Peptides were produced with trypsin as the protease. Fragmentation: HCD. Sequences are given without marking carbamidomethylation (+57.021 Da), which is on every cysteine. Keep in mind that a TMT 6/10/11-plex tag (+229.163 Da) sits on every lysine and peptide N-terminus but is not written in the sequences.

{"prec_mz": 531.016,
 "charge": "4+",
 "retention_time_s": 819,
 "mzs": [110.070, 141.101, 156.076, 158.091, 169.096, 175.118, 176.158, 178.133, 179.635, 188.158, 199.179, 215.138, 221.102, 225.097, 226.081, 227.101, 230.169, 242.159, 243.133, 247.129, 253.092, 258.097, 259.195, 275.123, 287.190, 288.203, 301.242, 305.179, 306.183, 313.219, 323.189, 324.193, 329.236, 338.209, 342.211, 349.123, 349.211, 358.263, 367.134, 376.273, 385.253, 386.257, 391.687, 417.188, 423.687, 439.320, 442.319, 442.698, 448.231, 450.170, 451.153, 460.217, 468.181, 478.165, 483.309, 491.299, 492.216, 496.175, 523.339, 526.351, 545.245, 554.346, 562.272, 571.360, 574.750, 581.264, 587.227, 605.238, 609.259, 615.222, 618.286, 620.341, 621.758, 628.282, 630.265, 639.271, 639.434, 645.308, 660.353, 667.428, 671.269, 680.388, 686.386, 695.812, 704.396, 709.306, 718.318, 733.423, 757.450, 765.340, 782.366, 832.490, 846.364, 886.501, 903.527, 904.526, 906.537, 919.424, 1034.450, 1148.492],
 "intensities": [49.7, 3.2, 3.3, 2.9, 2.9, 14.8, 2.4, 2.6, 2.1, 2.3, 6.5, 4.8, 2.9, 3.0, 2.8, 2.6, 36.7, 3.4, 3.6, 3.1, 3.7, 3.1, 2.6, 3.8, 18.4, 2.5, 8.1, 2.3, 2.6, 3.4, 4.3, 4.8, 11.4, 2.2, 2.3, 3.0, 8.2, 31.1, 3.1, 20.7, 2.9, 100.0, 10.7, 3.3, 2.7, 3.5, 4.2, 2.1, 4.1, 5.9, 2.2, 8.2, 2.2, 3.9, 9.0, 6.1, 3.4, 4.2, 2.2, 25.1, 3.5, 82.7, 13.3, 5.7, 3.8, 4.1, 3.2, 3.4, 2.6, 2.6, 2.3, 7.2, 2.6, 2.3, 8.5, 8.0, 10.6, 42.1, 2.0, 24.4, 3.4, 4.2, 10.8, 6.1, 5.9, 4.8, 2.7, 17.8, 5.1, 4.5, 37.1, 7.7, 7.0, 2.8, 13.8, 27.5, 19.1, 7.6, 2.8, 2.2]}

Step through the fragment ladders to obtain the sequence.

The precursor's neutral mass is 2120.035 Da, given m/z 531.016 and charge 4+.

For the y series, read from the C-terminus and start from water plus a proton (19.018):
y1 175.118: +156.100 = R
y2 288.203: +113.085 = L/I
y3 448.231: +160.028 = C(+57.02)
y4 562.272: +114.041 = N
y5 709.306: +147.034 = M(+15.99)
y6 846.364: +137.058 = H
MH+ minus the last y ion: 1274.68 = an unassigned stretch

b ions, from the N-terminus, starting at a proton (1.007):
b1 287.190: +286.183 = G with the terminal +229.16
b2 386.257: +99.067 = V
b3 483.309: +97.052 = P
b4 554.346: +71.037 = A
b5 667.428: +113.082 = L/I

Between the cleavages of b 667.428 and y 846.364, by the precursor mass: 608.26 = an unassigned stretch

Partial sequence: GVPAL{608.26}HM[Oxidation]NCLR. L is written for L/I.

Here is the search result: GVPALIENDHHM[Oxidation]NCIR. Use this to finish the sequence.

Gap 608.26 -> IENDH (608.255)
Peptide mass: 2120.046 Da (calculated).

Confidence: 99%
Assigned peaks: immonium H (110.070), int PA-CO (141.101), y1-NH3 (158.091), int PA (169.096), y1 (175.118), int IE-CO (215.138), int DH-CO (225.097), cleaved tag (230.169), int IE (243.133), int HH-CO (247.129), int DH (253.092), a1 (259.195), int HH (275.123), b1 (287.190), y2 (288.203), a2 (358.263), int NDH (367.134), b2 (386.257), y6-CH4SO++ (391.687), y6++ (423.687), y3 (448.231), y7-CH4SO++ (460.217), b3 (483.309), y7++ (492.216), int ENDH (496.175), a4 (526.351), y4-NH3 (545.245), b4 (554.346), y4 (562.272), y10-CH4SO++ (639.271), a5 (639.434), y5-CH4SO (645.308), b5 (667.428), y10++ (671.269), y5 (709.306), y6-CH4SO (782.366), y6 (846.364), y7-CH4SO (919.424), y8-CH4SO (1034.450), y9-CH4SO (1148.492)